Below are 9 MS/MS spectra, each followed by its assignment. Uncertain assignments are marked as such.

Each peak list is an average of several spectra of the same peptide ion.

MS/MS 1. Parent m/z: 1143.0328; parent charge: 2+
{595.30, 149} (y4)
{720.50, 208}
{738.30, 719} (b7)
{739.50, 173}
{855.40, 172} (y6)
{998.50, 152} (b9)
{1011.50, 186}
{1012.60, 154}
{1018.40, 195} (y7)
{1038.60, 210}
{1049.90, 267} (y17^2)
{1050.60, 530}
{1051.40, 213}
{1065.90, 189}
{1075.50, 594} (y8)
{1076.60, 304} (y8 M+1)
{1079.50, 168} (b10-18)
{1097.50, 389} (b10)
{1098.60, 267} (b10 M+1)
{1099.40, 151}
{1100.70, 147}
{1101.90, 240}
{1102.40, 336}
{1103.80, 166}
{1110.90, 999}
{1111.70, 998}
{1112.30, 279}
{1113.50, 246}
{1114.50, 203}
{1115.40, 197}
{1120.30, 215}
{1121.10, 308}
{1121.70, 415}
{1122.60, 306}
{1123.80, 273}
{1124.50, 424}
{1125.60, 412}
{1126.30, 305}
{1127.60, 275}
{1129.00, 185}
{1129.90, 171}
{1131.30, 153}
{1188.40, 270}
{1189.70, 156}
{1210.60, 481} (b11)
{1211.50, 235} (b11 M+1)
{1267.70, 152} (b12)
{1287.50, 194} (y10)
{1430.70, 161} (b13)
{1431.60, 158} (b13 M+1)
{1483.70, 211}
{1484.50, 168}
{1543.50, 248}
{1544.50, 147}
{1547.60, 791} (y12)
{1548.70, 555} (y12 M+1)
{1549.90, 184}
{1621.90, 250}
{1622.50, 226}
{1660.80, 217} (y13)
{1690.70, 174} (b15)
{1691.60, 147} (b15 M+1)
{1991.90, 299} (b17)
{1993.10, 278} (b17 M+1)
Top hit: ADHGDELPYVIGYLFWDM(+15.99)K [near certain, 99%]
Modified residues: oxidation on M18
Theoretical neutral mass: 2284.0511 Da

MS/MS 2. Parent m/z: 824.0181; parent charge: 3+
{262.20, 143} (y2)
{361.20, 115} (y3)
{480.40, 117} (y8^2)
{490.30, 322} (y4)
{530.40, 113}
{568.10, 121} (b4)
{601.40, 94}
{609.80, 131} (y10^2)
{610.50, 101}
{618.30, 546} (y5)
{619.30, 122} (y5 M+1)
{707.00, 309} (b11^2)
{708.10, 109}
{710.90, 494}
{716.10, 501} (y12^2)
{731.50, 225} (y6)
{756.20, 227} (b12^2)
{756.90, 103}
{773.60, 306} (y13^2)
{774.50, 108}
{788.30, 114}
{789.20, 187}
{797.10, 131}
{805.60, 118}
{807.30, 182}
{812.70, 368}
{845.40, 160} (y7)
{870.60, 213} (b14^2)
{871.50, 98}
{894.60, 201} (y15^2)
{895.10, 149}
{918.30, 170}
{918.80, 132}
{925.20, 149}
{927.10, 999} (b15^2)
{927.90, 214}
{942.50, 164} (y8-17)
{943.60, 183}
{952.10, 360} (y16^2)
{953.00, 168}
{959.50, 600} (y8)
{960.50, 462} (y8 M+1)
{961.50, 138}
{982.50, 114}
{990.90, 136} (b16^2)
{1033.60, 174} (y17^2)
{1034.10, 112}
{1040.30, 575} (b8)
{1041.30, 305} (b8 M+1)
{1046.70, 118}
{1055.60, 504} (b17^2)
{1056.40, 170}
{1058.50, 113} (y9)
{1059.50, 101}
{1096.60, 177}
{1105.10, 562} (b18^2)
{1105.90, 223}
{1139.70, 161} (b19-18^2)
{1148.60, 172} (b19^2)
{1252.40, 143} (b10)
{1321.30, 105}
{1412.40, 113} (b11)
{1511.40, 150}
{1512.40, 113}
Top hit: C(+39.99)NFYDNKDPDC(+57.02)VNNLQEVSR [near certain, 99%]
Modified residues: cyclised carbamidomethylation on C1 and carbamidomethylation on C11
Theoretical neutral mass: 2469.0325 Da

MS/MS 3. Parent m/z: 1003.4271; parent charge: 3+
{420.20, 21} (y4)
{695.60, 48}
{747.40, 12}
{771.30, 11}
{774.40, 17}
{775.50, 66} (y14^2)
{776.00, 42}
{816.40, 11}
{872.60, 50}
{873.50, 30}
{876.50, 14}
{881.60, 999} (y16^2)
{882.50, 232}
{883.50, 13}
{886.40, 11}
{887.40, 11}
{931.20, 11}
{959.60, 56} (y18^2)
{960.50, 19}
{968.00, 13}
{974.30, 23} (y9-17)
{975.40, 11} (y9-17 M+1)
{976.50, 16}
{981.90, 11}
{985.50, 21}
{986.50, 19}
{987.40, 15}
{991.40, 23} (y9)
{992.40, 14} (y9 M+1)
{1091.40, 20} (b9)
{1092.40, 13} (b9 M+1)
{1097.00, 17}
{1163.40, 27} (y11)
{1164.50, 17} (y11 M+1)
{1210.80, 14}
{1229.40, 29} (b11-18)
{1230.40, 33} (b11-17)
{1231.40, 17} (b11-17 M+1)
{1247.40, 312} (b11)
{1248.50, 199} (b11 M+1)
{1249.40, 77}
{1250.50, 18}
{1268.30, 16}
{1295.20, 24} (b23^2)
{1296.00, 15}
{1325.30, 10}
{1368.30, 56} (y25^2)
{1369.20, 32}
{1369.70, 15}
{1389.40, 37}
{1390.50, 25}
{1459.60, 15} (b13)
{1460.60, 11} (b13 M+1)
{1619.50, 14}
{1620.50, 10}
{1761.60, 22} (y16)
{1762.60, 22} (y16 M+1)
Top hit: C(+57.02)ISIDKVC(+57.02)DGVPDC(+57.02)PEGDDENNVTSGR [near certain, 99%]
Modified residues: carbamidomethylation on C1, carbamidomethylation on C8 and carbamidomethylation on C14
Theoretical neutral mass: 3007.2594 Da

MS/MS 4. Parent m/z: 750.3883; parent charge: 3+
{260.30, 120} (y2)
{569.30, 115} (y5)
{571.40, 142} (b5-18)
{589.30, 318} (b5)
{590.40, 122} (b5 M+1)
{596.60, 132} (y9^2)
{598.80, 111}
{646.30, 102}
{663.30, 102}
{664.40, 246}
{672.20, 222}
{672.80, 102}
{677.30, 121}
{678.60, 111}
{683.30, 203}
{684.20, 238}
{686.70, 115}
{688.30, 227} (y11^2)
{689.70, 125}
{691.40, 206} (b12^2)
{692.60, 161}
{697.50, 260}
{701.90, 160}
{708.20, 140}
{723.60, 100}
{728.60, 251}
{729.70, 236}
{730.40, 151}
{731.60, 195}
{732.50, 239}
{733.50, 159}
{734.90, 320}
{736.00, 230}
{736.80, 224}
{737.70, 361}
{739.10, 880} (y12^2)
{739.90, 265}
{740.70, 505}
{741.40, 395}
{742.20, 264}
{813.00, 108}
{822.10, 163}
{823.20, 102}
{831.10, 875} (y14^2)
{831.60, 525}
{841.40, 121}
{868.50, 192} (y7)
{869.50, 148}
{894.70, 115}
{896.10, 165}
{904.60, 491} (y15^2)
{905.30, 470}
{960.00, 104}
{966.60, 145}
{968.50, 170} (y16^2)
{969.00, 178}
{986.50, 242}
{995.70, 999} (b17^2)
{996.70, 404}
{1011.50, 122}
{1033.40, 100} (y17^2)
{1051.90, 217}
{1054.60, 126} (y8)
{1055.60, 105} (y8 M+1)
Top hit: ALEKFPSTPSHWLWGHDLK [near certain, 99%]
Modified residues: none
Theoretical neutral mass: 2248.1429 Da

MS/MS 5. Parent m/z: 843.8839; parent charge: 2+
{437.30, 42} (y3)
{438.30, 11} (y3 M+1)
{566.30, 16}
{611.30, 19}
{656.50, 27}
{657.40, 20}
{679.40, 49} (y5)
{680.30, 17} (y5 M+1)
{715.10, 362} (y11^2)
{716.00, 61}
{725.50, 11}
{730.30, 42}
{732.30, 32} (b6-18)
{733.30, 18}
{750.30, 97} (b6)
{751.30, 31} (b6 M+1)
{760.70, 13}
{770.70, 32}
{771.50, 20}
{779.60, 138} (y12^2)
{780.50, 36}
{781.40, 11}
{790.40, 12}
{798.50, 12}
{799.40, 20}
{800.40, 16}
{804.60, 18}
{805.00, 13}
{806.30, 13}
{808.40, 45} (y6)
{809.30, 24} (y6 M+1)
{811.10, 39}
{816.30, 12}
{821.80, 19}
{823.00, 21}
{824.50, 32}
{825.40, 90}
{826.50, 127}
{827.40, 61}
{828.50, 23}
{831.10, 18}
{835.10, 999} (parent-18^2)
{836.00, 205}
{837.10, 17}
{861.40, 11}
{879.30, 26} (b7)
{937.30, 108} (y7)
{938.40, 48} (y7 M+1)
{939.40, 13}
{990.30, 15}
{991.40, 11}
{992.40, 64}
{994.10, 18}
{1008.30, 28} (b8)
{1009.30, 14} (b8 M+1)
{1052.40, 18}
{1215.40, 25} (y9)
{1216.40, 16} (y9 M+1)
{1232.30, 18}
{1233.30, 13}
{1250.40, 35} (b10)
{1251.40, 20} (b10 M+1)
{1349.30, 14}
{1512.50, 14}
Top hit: EEGRYDEEIEVYR [near certain, 99%]
Modified residues: none
Theoretical neutral mass: 1685.7533 Da

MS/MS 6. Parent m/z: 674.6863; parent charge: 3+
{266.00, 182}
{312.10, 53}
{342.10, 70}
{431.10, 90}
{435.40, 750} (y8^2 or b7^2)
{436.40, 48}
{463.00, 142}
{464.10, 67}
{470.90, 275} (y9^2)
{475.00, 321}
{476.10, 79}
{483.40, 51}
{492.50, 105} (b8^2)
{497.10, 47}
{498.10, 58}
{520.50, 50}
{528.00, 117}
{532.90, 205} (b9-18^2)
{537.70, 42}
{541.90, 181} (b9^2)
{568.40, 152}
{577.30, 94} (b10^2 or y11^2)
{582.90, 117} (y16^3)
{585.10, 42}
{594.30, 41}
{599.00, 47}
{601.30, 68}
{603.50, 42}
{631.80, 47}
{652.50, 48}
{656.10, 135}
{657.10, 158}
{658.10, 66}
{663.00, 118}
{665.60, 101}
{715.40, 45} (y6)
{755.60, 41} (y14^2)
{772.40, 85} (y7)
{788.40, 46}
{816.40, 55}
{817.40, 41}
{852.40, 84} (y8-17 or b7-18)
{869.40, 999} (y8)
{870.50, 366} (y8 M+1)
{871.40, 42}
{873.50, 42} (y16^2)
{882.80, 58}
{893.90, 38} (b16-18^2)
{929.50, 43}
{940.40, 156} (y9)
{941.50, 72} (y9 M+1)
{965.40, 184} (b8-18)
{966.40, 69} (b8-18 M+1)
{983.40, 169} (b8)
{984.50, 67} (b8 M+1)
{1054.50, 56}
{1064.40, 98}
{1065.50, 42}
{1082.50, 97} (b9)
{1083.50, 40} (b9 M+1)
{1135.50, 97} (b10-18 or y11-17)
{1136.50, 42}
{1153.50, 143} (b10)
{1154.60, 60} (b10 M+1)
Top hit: EFHVEEVLVAPGFNVHAK [near certain, 99%]
Modified residues: none
Theoretical neutral mass: 2021.0371 Da

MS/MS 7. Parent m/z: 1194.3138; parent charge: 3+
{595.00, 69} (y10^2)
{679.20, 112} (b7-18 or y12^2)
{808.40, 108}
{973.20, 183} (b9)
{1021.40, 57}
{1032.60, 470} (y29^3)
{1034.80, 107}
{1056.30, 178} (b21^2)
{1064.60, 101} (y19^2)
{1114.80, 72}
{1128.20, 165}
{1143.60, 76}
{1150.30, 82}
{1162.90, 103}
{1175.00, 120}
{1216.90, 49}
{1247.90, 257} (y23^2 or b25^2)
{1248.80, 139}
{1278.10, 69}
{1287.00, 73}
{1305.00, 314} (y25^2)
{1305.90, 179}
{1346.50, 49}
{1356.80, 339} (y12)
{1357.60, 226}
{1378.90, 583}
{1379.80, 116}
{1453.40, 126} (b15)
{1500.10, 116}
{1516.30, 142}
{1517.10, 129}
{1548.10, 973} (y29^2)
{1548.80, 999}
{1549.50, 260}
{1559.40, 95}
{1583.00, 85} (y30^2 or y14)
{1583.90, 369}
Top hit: EASQAPLEFGGPLGVTAM(+15.99)LILLPATM(+15.99)FHLLLAAR [toss-up, 60%]; alternatively none of these [toss-up, 40%]

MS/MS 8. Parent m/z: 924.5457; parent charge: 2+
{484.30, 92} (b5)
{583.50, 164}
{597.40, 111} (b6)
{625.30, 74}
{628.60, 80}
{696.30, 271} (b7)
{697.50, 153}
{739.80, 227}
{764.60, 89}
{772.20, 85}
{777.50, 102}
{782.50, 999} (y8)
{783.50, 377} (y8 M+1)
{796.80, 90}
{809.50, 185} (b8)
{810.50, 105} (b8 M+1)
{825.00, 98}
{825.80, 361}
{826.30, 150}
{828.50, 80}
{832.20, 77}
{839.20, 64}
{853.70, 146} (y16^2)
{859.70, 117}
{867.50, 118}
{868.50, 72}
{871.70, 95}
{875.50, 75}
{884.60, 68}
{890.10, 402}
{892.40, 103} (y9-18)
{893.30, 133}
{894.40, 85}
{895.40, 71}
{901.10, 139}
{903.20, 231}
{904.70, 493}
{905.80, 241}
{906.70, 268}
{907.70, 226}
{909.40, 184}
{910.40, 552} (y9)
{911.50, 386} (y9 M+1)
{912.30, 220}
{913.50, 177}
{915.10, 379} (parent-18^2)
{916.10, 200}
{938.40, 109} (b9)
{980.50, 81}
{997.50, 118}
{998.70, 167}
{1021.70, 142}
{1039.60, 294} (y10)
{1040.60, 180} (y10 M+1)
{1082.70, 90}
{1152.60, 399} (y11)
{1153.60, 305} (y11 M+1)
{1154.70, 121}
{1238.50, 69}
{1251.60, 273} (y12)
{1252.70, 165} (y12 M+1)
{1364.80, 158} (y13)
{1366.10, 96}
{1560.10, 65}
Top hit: AAIDILVIEKPGPPSSIK [near certain, 99%]
Modified residues: none
Theoretical neutral mass: 1847.0768 Da

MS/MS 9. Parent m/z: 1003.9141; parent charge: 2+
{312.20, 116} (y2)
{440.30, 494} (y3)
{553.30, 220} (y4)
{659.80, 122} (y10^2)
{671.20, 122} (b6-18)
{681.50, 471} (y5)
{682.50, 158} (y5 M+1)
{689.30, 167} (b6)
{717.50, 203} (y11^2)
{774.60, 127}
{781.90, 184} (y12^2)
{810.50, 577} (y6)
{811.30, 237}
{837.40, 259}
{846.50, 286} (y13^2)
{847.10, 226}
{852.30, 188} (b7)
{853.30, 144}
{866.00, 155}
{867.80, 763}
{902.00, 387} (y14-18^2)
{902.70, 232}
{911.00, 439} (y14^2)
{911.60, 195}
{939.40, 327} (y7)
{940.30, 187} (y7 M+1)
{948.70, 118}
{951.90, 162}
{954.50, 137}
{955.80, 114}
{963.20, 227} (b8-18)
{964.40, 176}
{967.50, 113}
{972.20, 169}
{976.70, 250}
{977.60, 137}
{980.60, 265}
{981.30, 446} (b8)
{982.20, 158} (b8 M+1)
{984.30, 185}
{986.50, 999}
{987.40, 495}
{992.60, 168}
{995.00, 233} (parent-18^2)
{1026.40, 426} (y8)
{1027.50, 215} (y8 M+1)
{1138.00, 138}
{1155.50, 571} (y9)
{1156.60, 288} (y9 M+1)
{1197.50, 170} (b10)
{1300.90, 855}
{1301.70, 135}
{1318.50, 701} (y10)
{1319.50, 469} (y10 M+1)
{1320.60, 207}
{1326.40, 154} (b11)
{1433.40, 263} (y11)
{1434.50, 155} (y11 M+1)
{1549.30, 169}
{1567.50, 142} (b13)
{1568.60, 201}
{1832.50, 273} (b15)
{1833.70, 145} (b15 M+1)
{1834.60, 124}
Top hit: GEEEEDYESEEQIQHR [near certain, 99%]
Modified residues: none
Theoretical neutral mass: 2005.8137 Da

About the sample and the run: In terms of species, the sample is from Rattus norvegicus. Spectra were acquired by CID fragmentation. The fragment scans are low resolution (about ±0.5 m/z).